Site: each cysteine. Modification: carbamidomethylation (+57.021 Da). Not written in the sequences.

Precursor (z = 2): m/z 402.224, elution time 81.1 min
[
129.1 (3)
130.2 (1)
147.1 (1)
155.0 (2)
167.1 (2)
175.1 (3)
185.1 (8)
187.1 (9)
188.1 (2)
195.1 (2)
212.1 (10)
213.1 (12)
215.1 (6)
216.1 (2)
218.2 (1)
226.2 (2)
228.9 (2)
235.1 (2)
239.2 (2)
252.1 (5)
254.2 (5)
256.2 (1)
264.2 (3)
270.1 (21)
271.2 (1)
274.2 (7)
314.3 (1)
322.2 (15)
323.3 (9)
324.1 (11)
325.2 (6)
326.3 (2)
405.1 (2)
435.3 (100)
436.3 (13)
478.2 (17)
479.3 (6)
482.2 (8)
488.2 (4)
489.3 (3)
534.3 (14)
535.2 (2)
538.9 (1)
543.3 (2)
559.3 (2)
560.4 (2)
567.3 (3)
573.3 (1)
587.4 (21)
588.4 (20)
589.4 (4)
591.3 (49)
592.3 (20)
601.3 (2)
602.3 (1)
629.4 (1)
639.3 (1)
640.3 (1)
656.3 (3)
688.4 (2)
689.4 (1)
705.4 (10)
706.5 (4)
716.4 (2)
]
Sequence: DPGVIFR (98%)
PTMs: none
Calculated mass: 802.4337 Da
Matched intensity: 57%
Cleavages seen: 6 of 6
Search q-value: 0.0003
From protein: Phosphoribosylformylglycinamidine synthase subunit PurL (purL, Q6MIZ0)
Neutral mass: 802.433 Da
Annotated peaks: 175.1 y1 +R; 322.2 y2 +F; 435.3 y3 +I; 534.3 y4 +V; 591.3 y5 +G; 688.4 y6 +P; 213.1 b2 +DP; 270.1 b3 +G; 482.2 b5 +VI; 195.1 b2-H2O; 252.1 b3-H2O; 185.1 a2; 436.3 y3 M+1; 535.2 y4 M+1; 592.3 y5 M+1; 689.4 y6 M+1

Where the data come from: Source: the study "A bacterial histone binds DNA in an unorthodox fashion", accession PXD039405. Sample details: organism: Bdellovibrio bacteriovorus; material: cells; extract: sucrose gradient top fraction (soluble cytosolic proteins); method: LTQ Orbitrap Velos, CID, 120 min stepped gradient. Digestion enzyme: trypsin. Dissociation method: CID. Fragment m/z values are accurate only to about 0.5.